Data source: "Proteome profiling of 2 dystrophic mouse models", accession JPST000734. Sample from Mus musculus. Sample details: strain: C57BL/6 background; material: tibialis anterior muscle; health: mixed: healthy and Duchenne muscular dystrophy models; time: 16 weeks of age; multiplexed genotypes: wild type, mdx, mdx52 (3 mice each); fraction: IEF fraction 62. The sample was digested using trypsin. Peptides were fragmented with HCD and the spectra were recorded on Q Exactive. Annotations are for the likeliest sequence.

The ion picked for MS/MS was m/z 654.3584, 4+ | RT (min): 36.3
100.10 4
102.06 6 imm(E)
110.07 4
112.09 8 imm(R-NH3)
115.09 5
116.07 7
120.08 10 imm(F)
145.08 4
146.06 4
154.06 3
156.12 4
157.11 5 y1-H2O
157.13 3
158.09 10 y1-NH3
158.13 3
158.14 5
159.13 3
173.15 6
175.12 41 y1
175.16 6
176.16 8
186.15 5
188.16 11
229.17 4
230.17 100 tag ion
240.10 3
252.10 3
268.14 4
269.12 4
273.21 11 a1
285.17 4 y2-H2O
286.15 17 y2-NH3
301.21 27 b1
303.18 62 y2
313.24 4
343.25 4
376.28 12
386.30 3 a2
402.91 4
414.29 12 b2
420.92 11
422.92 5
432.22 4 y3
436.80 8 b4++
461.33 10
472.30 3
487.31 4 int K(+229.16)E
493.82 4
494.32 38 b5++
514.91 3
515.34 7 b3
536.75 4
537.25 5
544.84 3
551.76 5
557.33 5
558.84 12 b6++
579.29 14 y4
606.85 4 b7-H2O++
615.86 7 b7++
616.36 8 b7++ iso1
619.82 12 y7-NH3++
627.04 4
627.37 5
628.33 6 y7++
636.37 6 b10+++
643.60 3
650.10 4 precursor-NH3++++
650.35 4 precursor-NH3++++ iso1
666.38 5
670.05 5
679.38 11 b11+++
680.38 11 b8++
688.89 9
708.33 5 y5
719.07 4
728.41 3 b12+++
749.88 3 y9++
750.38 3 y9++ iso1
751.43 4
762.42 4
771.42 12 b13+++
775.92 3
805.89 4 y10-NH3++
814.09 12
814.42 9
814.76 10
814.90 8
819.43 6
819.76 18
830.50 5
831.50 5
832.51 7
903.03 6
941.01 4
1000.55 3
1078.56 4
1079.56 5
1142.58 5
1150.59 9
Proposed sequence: (+229.16)-AITK(+229.16)DENEW(+3.99)K(+229.16)EFEQR [probable]
PTMs: a TMT 6/10/11-plex tag on the N-terminus, a TMT 6/10/11-plex tag on K4, oxidation to kynurenine on W9 and a TMT 6/10/11-plex tag on K10; Monoisotopic mass: 2613.4007 Da; Cleavages seen: 13 of 14; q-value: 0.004; Taxon: Mus musculus; Neutral mass: 2613.404 Da; Residues the ladder does not order: W9-K10